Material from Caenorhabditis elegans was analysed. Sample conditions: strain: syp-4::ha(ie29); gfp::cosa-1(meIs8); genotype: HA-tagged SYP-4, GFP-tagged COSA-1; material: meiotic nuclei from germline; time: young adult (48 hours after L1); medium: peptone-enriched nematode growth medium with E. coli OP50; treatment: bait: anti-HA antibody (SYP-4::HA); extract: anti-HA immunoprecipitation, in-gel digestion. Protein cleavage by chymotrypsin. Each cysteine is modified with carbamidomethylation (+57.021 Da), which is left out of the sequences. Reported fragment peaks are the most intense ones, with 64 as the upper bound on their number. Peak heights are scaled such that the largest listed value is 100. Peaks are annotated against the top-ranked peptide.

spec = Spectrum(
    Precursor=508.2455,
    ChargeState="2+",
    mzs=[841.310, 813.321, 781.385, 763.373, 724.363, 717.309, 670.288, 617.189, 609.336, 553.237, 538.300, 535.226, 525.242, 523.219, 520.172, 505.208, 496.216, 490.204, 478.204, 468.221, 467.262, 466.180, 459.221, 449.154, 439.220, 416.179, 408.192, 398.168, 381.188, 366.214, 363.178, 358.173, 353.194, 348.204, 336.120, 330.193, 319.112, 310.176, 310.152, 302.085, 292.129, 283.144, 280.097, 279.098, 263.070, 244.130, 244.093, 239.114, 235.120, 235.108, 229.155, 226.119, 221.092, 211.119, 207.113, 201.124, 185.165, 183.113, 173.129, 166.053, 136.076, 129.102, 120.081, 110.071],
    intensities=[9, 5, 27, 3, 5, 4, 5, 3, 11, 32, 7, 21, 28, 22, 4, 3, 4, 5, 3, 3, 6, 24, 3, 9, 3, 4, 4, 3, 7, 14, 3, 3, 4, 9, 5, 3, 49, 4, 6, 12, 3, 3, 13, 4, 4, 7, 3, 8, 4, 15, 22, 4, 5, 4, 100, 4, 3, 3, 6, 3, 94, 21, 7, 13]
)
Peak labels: 229.16: y2, 366.21: y3, 467.26: y4, 538.30: y5, 609.34: y6, 724.36: y7, 781.39: y8, 235.11: b2, 292.13: b3, 348.20: y3-H2O, 763.37: y8-H2O, 207.11: a2, 211.12: internal-TH-CO, 221.09: internal-YG, 226.12: internal-AAT-H2O, 235.12: internal-HP, 239.11: internal-TH, 244.09: internal-GDA, 244.13: internal-AAT, 310.15: internal-ATH, 336.12: internal-YGD, 381.19: internal-AATH, 110.07: imm(H), 136.08: imm(Y)
Likeliest peptide: AYGDAATHPL (prob. 99%)
Mods: none; Molecular formula: C45H66N12O15; Calculated monoisotopic mass: 1014.4771 Da; Intensity explained: 52%; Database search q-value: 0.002; Protein: Acetyl-CoA acetyltransferase homolog, mitochondrial (kat-1, Q22100); Taxon: Caenorhabditis elegans; Observed mass: 1014.476 Da; Residues whose order the peaks leave open: A1-Y2, P9-L10